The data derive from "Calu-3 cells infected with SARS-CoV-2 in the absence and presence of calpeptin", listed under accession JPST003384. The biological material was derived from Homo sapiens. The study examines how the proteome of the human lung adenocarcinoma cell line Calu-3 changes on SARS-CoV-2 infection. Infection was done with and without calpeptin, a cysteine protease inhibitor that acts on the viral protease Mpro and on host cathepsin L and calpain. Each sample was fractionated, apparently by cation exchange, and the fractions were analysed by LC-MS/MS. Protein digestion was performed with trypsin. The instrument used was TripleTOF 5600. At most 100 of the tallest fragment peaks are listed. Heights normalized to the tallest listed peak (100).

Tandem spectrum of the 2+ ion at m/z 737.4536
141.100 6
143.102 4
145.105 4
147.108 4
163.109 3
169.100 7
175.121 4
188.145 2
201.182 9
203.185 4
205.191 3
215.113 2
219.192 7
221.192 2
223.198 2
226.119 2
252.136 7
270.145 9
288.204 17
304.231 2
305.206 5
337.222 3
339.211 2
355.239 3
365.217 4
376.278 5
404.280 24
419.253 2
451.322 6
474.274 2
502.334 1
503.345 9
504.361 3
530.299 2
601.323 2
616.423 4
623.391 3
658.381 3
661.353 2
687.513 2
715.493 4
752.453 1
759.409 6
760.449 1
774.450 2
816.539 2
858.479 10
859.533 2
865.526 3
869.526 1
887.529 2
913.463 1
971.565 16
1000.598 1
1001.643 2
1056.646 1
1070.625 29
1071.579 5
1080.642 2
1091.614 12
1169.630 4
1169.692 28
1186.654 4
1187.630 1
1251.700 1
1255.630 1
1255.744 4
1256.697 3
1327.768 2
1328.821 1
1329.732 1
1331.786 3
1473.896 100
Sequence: [iTRAQ8plex]-VVLVTGAGAGLGR
Posterior probability: 99%
PTMs: an iTRAQ 8-plex tag on the N-terminus; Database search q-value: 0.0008; Order taken from the database: G6-A7, A9-G12
Annotation: 175.121 = y1+ | 215.113 = y2-NH3+ | 404.280 = b1+ | 503.345 = b2+ | 530.299 = y6+ | 616.423 = b3+ | 715.493 = b4+ | 759.409 = y9+ | 816.539 = b5+ | 858.479 = y10+ | 971.565 = y11+ | 1001.643 = b8+ | 1070.625 = y12+ | 1473.896 = precursor+